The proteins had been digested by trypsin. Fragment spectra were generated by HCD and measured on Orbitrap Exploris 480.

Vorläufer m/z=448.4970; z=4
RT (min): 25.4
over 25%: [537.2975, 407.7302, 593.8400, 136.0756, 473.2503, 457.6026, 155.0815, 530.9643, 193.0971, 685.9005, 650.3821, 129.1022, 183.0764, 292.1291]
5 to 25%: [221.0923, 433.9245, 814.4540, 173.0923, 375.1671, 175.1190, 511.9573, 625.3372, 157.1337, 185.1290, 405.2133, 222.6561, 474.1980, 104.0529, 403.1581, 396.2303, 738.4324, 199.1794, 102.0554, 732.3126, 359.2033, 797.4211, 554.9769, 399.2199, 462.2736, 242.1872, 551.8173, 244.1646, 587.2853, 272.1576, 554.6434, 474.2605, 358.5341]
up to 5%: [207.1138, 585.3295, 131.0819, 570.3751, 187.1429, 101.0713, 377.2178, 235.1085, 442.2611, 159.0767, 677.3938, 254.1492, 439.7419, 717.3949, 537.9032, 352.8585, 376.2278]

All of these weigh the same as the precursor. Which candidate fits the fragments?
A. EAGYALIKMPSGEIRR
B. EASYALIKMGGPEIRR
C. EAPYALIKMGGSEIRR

A, peptide EAGYALIKMPSGEIRR.

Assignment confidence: very high
Annotation: a1 (102.0554); immonium M (104.0529); immonium Y (136.0756); int AL-CO (157.1337); a2 (173.0923); y1 (175.1190); b2-H2O (183.0764); int AL (185.1290); int GY-CO (193.0971); int YA-CO (207.1138); int GY (221.0923); y3 2+ (222.6561); int YA (235.1085); int IK (242.1872); y7 3+ (272.1576); int AGY (292.1291); y9 3+ (358.5341); y6 2+ (359.2033); y10 3+ (396.2303); y7-NH3 2+ (399.2199); b4-H2O (403.1581); int GYAL (405.2133); y7 2+ (407.7302); y11 3+ (433.9245); y12 3+ (457.6026); y8 2+ (473.2503); b5-H2O (474.1980); y13 3+ (511.9573); y14 3+ (530.9643); y9 2+ (537.2975); y15 3+ (554.6434); y15 3+ M+1 (554.9769); y10-NH3 2+ (585.3295); b6-H2O (587.2853); y10 2+ (593.8400); y11 2+ (650.3821); y12-NH3 2+ (677.3938); y12 2+ (685.9005); y6 (717.3949); y7-NH3 (797.4211); y7 (814.4540)